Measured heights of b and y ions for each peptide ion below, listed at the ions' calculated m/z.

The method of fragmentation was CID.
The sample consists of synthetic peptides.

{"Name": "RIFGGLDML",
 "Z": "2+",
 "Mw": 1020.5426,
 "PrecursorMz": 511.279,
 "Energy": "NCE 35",
 "peakList": [[263.142, 149, "y2"], [266.156, 4, "b5++"], [270.192, 64, "b2"], [322.698, 8, "b6++"], [378.169, 86, "y3"], [380.211, 145, "b7++"], [417.261, 127, "b3"], [445.731, 999, "b8++"], [474.282, 77, "b4"], [491.253, 29, "y4"], [531.304, 43, "b5"], [548.275, 15, "y5"], [605.296, 75, "y6"], [644.388, 243, "b6"], [752.365, 52, "y7"], [759.415, 717, "b7"], [865.449, 3, "y8"], [890.455, 766, "b8"]]}

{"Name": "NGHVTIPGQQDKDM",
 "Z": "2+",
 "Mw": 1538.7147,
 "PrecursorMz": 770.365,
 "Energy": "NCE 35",
 "peakList": [[265.085, 2, "y2"], [309.131, 49, "b3"], [360.195, 5, "b7++"], [393.180, 22, "y3"], [408.199, 78, "b4"], [411.177, 15, "y7++"], [459.703, 7, "y8++"], [508.207, 28, "y4"], [509.247, 64, "b5"], [516.245, 4, "y9++"], [574.278, 8, "b11++"], [616.303, 14, "y11++"], [622.331, 345, "b6"], [638.326, 21, "b12++"], [684.832, 259, "y12++"], [695.839, 162, "b13++"], [713.343, 78, "y13++"], [719.383, 24, "b7"], [776.405, 3, "b8"], [821.346, 25, "y7"], [904.464, 23, "b9"], [918.399, 999, "y8"], [1031.483, 96, "y9"], [1032.522, 73, "b10"], [1132.530, 238, "y10"], [1147.549, 42, "b11"], [1231.599, 87, "y11"], [1275.644, 6, "b12"]]}

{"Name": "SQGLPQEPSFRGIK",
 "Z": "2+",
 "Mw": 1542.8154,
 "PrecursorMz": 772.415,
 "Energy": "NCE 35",
 "peakList": [[216.098, 5, "b2"], [260.197, 1, "y2"], [273.119, 172, "b3"], [317.218, 18, "y3"], [386.203, 64, "b4"], [467.261, 2, "y8++"], [473.319, 22, "y4"], [483.256, 6, "b5"], [531.291, 9, "y9++"], [579.817, 766, "y10++"], [611.315, 15, "b6"], [614.309, 16, "b11++"], [620.388, 12, "y5"], [636.359, 66, "y11++"], [642.820, 21, "b12++"], [664.870, 229, "y12++"], [699.362, 74, "b13++"], [707.420, 20, "y6"], [728.899, 31, "y13++"], [740.357, 158, "b7"], [804.473, 514, "y7"], [837.410, 3, "b8"], [924.442, 4, "b9"], [933.515, 112, "y8"], [1061.574, 34, "y9"], [1071.510, 8, "b10"], [1158.627, 999, "y10"], [1227.612, 29, "b11"], [1271.711, 5, "y11"], [1284.633, 12, "b12"], [1328.732, 48, "y12"], [1397.717, 50, "b13"]]}

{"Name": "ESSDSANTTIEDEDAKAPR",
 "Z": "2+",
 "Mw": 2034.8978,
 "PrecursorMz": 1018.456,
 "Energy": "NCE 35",
 "peakList": [[304.114, 1, "b3"], [343.209, 227, "y3"], [419.141, 13, "b4"], [471.304, 115, "y4"], [506.173, 13, "b5"], [542.341, 692, "y5"], [572.286, 27, "y10++"], [577.210, 20, "b6"], [622.810, 15, "y11++"], [657.368, 189, "y6"], [673.333, 66, "y12++"], [691.253, 36, "b7"], [730.355, 100, "y13++"], [765.873, 92, "y14++"], [786.410, 548, "y7"], [792.301, 32, "b8"], [809.389, 999, "y15++"], [847.355, 63, "b16++"], [866.903, 57, "y16++"], [882.874, 10, "b17++"], [893.348, 28, "b9"], [901.437, 458, "y8"], [910.419, 244, "y17++"], [931.400, 1, "b18++"], [953.935, 154, "y18++"], [1006.432, 33, "b10"], [1030.480, 566, "y9"], [1135.475, 39, "b11"], [1143.564, 404, "y10"], [1244.612, 454, "y11"], [1250.502, 85, "b12"], [1345.659, 241, "y12"], [1379.544, 15, "b13"], [1459.702, 216, "y13"], [1494.571, 115, "b14"], [1530.740, 80, "y14"], [1565.609, 24, "b15"], [1617.771, 15, "y15"], [1693.703, 63, "b16"], [1732.798, 5, "y16"], [1764.741, 74, "b17"], [1861.793, 8, "b18"]]}

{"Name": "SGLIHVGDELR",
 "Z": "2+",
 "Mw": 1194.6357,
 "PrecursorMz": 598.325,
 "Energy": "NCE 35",
 "peakList": [[175.119, 13, "y1"], [258.145, 117, "b3"], [288.203, 210, "y2"], [295.151, 2, "y5++"], [304.182, 8, "b6++"], [371.229, 48, "b4"], [390.206, 3, "b8++"], [413.214, 355, "y7++"], [417.246, 159, "y3"], [469.756, 220, "y8++"], [508.288, 212, "b5"], [511.269, 17, "b10++"], [526.298, 65, "y9++"], [532.273, 44, "y4"], [554.809, 42, "y10++"], [589.294, 999, "y5"], [607.356, 198, "b6"], [664.378, 26, "b7"], [688.362, 401, "y6"], [779.405, 142, "b8"], [825.421, 498, "y7"], [908.447, 165, "b9"], [938.505, 51, "y8"], [1021.531, 31, "b10"], [1051.589, 9, "y9"]]}

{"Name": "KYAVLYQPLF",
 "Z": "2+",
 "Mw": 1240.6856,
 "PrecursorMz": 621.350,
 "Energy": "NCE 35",
 "peakList": [[279.170, 68, "y2"], [292.166, 29, "b2"], [363.203, 26, "b3"], [376.223, 778, "y3"], [433.742, 37, "b7++"], [462.271, 399, "b4"], [482.269, 180, "b8++"], [504.282, 413, "y4"], [538.811, 398, "b9++"], [575.355, 353, "b5"], [667.345, 147, "y5"], [738.419, 687, "b6"], [780.429, 306, "y6"], [866.477, 999, "b7"], [879.497, 43, "y7"], [950.535, 17, "y8"], [963.530, 25, "b8"], [1076.614, 232, "b9"], [1113.598, 2, "y9"]]}

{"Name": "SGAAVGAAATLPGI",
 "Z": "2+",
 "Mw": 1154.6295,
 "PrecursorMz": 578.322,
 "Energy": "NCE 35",
 "peakList": [[189.123, 17, "y2"], [216.098, 14, "b3"], [286.176, 999, "y3"], [287.135, 128, "b4"], [386.203, 110, "b5"], [399.260, 254, "y4"], [443.225, 24, "b6"], [500.308, 150, "y5"], [514.262, 225, "b7"], [571.345, 112, "y6"], [585.299, 62, "b8"], [642.382, 246, "y7"], [656.336, 170, "b9"], [713.419, 30, "y8"], [757.384, 233, "b10"], [770.441, 184, "y9"], [869.509, 97, "y10"], [870.468, 767, "b11"], [940.546, 17, "y11"], [967.521, 29, "b12"], [1024.542, 53, "b13"], [1068.605, 1, "y13"]]}

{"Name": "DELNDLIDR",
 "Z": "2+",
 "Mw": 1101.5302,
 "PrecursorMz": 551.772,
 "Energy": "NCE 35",
 "peakList": [[175.119, 70, "y1"], [245.077, 648, "b2"], [290.146, 412, "y2"], [316.174, 5, "y5++"], [358.161, 237, "b3"], [373.196, 11, "y6++"], [403.230, 492, "y3"], [429.738, 279, "y7++"], [472.204, 143, "b4"], [494.259, 51, "y8++"], [516.314, 319, "y4"], [587.231, 117, "b5"], [631.341, 417, "y5"], [700.315, 176, "b6"], [745.384, 999, "y6"], [813.399, 206, "b7"], [858.468, 880, "y7"], [928.426, 58, "b8"], [987.511, 1, "y8"]]}

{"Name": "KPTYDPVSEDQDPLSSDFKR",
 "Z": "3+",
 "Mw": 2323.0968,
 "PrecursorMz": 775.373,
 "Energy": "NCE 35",
 "peakList": [[226.155, 35, "b2"], [283.158, 4, "y4++"], [303.150, 13, "b5++"], [303.214, 13, "y2"], [327.203, 11, "b3"], [370.190, 43, "y6++"], [401.211, 5, "b7++"], [426.732, 27, "y7++"], [444.727, 11, "b8++"], [450.282, 169, "y3"], [475.259, 877, "y8++"], [490.266, 32, "b4"], [509.248, 10, "b9++"], [532.772, 126, "y9++"], [565.309, 81, "y4"], [566.761, 56, "b10++"], [596.801, 190, "y10++"], [605.293, 323, "b5"], [630.791, 26, "b11++"], [652.341, 194, "y5"], [654.315, 131, "y11++"], [688.304, 129, "b12++"], [702.346, 28, "b6"], [718.836, 35, "y12++"], [736.831, 32, "b13++"], [739.373, 574, "y6"], [762.352, 65, "y13++"], [793.373, 25, "b14++"], [801.414, 261, "b7"], [811.886, 19, "y14++"], [836.889, 25, "b15++"], [852.457, 189, "y7"], [860.413, 999, "y15++"], [880.405, 13, "b16++"], [888.446, 59, "b8"], [917.926, 138, "y16++"], [937.918, 62, "b17++"], [949.510, 876, "y8"], [999.458, 276, "y17++"], [1011.452, 12, "b18++"], [1017.489, 131, "b9"], [1049.982, 400, "y18++"], [1064.537, 181, "y9"], [1075.500, 20, "b19++"], [1098.508, 687, "y19++"], [1132.516, 199, "b10"], [1192.596, 41, "y10"], [1260.574, 61, "b11"], [1307.623, 29, "y11"], [1375.601, 353, "b12"], [1436.665, 4, "y12"], [1472.654, 1, "b13"], [1523.697, 17, "y13"], [1585.738, 8, "b14"], [1622.766, 1, "y14"], [1672.770, 1, "b15"], [1719.818, 15, "y15"], [1759.802, 2, "b16"], [1874.829, 1, "b17"]]}

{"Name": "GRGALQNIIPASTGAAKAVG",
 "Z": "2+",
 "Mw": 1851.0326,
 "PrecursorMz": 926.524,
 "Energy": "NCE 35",
 "peakList": [[271.151, 4, "b3"], [342.188, 6, "b4"], [374.240, 26, "y4"], [445.277, 22, "y5"], [455.272, 13, "b5"], [465.256, 3, "y11++"], [510.801, 4, "b10++"], [516.314, 15, "y6"], [546.320, 5, "b11++"], [573.336, 26, "y7"], [578.340, 8, "y13++"], [583.331, 34, "b6"], [635.362, 6, "y14++"], [640.359, 8, "b13++"], [674.383, 31, "y8"], [697.374, 45, "b7"], [699.391, 14, "y15++"], [704.389, 26, "b15++"], [739.907, 55, "b16++"], [761.415, 38, "y9"], [803.955, 59, "b17++"], [810.458, 338, "b8"], [832.452, 55, "y10"], [839.473, 912, "b18++"], [889.008, 999, "b19++"], [929.505, 3, "y11"], [1020.595, 14, "b10"], [1042.589, 73, "y12"], [1091.632, 86, "b11"], [1155.673, 16, "y13"], [1178.664, 56, "b12"], [1269.716, 19, "y14"], [1279.712, 57, "b13"], [1336.733, 19, "b14"], [1397.775, 6, "y15"], [1407.770, 70, "b15"], [1478.807, 116, "b16"], [1510.859, 2, "y16"], [1606.902, 7, "b17"], [1638.917, 7, "y18"], [1677.939, 1, "b18"]]}

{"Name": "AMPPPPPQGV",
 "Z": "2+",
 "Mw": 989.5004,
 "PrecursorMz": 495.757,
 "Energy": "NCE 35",
 "peakList": [[175.108, 528, "y2"], [203.085, 400, "b2"], [300.138, 326, "b3"], [303.166, 74, "y3"], [397.190, 999, "b4"], [400.219, 561, "y4"], [591.296, 189, "b6"], [594.325, 562, "y6"], [688.349, 97, "b7"], [691.377, 716, "y7"], [788.430, 920, "y8"], [816.407, 329, "b8"], [873.429, 219, "b9"], [919.471, 3, "y9"]]}

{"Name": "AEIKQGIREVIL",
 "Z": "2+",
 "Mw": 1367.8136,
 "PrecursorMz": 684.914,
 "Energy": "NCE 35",
 "peakList": [[201.087, 41, "b2"], [245.186, 44, "y2"], [314.171, 68, "b3"], [314.177, 68, "b6++"], [344.254, 3, "y3"], [371.745, 1, "y6++"], [400.255, 1, "y7++"], [442.266, 31, "b4"], [448.769, 73, "b8++"], [464.285, 9, "y8++"], [473.297, 6, "y4"], [513.291, 79, "b9++"], [528.332, 195, "y9++"], [562.825, 774, "b10++"], [570.325, 293, "b5"], [584.874, 748, "y10++"], [619.367, 999, "b11++"], [627.346, 26, "b6"], [629.398, 162, "y5"], [649.396, 27, "y11++"], [740.430, 77, "b7"], [742.482, 39, "y6"], [799.504, 303, "y7"], [896.531, 62, "b8"], [927.562, 381, "y8"], [1025.574, 34, "b9"], [1055.657, 77, "y9"], [1124.642, 126, "b10"], [1168.741, 20, "y10"], [1237.726, 11, "b11"], [1297.784, 1, "y11"]]}

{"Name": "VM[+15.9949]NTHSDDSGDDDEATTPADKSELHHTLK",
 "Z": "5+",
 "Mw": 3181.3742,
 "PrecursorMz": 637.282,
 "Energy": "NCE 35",
 "peakList": [[181.126, 1, "y3++"], [212.459, 2, "y5+++"], [247.111, 17, "b2"], [260.197, 9, "y2"], [293.168, 2, "y7+++"], [300.134, 11, "b5++"], [318.185, 12, "y5++"], [343.650, 16, "b6++"], [361.154, 18, "b3"], [361.245, 18, "y3"], [364.877, 20, "y9+++"], [374.727, 32, "y6++"], [401.163, 37, "b7++"], [403.219, 7, "y10+++"], [439.248, 10, "y7++"], [458.677, 155, "b8++"], [459.249, 155, "y12+++"], [462.202, 19, "b4"], [482.764, 21, "y8++"], [492.932, 80, "y13+++"], [498.303, 25, "y4"], [502.193, 50, "b9++"], [526.614, 55, "y14+++"], [530.704, 32, "b10++"], [550.293, 112, "y15+++"], [593.307, 99, "y16+++"], [599.261, 57, "b5"], [631.650, 49, "y17+++"], [645.731, 74, "b12++"], [669.992, 58, "y18+++"], [686.293, 21, "b6"], [688.370, 999, "y12++"], [703.244, 197, "b13++"], [708.334, 11, "y19+++"], [738.894, 289, "y13++"], [740.294, 93, "b21+++"], [748.446, 36, "y6"], [756.352, 105, "y21+++"], [767.765, 389, "b14++"], [789.418, 529, "y14++"], [794.695, 107, "y22+++"], [801.320, 28, "b7"], [803.284, 92, "b15++"], [812.319, 20, "b23+++"], [824.936, 208, "y15++"], [853.808, 39, "b16++"], [862.048, 31, "y24+++"], [877.489, 19, "y7"], [895.700, 36, "b25+++"], [904.332, 18, "b17++"], [907.734, 12, "y25+++"], [916.346, 36, "b8"], [941.386, 10, "b26+++"], [941.416, 10, "y26+++"], [946.971, 11, "y17++"], [952.858, 2, "b18++"], [964.521, 11, "y8"], [975.069, 7, "b27+++"], [979.431, 6, "y27+++"], [988.377, 2, "b19++"], [1003.379, 27, "b9"], [1004.485, 16, "y18++"], [1028.443, 1, "y28+++"], [1045.890, 18, "b20++"], [1060.400, 18, "b10"], [1090.509, 3, "y20++"], [1092.616, 1, "y9"], [1109.938, 7, "b21++"], [1134.025, 9, "y21++"], [1153.453, 4, "b22++"], [1175.427, 19, "b11"], [1191.538, 3, "y22++"], [1217.975, 4, "b23++"], [1274.517, 4, "b24++"], [1290.454, 5, "b12"], [1292.568, 5, "y24++"], [1405.481, 1, "b13"], [1476.781, 1, "y13"], [1534.523, 2, "b14"]]}

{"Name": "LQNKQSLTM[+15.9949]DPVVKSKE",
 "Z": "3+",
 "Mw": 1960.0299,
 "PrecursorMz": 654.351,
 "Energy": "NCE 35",
 "peakList": [[242.150, 113, "b2"], [246.145, 9, "y4++"], [276.155, 59, "y2"], [345.213, 20, "y6++"], [350.193, 4, "b6++"], [356.193, 53, "b3"], [363.187, 72, "y3"], [393.740, 430, "y7++"], [451.253, 62, "y8++"], [457.259, 34, "b8++"], [484.288, 51, "b4"], [491.282, 136, "y4"], [524.771, 92, "y9++"], [575.295, 229, "y10++"], [588.290, 280, "b10++"], [590.351, 226, "y5"], [612.346, 155, "b5"], [631.837, 159, "y11++"], [675.353, 79, "y12++"], [686.350, 32, "b12++"], [689.419, 56, "y6"], [699.378, 63, "b6"], [735.885, 41, "b13++"], [739.382, 92, "y13++"], [786.472, 666, "y7"], [799.932, 72, "b14++"], [803.429, 140, "y14++"], [812.462, 131, "b7"], [843.448, 107, "b15++"], [860.451, 999, "y15++"], [901.499, 134, "y8"], [907.496, 294, "b16++"], [913.510, 53, "b8"], [924.480, 21, "y16++"], [1048.534, 59, "y9"], [1060.546, 14, "b9"], [1149.582, 33, "y10"], [1175.573, 187, "b10"], [1262.666, 1, "y11"], [1349.698, 5, "y12"], [1371.694, 3, "b12"], [1470.762, 7, "b13"], [1477.757, 1, "y13"]]}